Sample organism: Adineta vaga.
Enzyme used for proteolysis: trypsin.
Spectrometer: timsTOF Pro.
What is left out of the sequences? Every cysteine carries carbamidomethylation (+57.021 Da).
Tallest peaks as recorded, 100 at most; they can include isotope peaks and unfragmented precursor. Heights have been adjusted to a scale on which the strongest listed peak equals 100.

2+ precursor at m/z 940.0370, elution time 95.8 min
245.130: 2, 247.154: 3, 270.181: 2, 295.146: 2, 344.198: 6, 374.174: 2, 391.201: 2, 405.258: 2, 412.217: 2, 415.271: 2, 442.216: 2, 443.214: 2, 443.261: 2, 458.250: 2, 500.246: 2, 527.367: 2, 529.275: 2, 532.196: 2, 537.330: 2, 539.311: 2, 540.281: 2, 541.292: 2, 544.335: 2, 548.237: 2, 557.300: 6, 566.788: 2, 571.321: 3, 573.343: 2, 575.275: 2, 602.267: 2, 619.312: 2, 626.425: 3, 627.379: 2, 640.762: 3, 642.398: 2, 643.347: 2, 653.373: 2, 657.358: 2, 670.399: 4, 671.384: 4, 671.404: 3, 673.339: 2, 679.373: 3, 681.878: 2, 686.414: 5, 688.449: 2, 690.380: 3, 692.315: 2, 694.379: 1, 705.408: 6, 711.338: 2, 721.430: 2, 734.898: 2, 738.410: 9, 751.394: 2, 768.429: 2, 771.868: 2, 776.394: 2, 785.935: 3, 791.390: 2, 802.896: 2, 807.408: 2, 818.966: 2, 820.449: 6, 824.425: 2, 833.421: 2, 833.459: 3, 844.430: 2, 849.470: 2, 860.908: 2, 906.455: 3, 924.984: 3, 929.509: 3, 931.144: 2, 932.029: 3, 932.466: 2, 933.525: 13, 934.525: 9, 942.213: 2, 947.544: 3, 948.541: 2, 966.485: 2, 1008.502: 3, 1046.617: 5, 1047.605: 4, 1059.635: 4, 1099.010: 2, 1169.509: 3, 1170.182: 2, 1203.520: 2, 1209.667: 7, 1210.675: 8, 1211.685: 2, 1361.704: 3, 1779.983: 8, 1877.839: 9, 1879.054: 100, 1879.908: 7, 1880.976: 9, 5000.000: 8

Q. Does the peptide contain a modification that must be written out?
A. Negative.

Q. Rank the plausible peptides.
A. VPFVNIYLLDTVTGSLK
Reliability: very high, 99%
Other contenders: none found

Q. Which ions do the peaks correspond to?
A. 344.198 b3, 391.201 int. NIY, 415.271 a4, 443.261 b4, 540.281 b5-NH3, 557.300 b5, 571.321 int. PFVNI, 642.398 a6, 653.373 b6-NH3, 670.399 b6, 671.404 b6 iso1, 705.408 y7, 768.429 y14^2+, 820.449 y8, 833.459 b7, 929.509 b8-NH3, 933.525 y9, 934.525 y9 iso1, 1046.617 y10, 1059.635 b9, 1209.667 y11, 1210.675 y11 iso1, 1211.685 y11 iso2, 1779.983 y16, 1879.054 p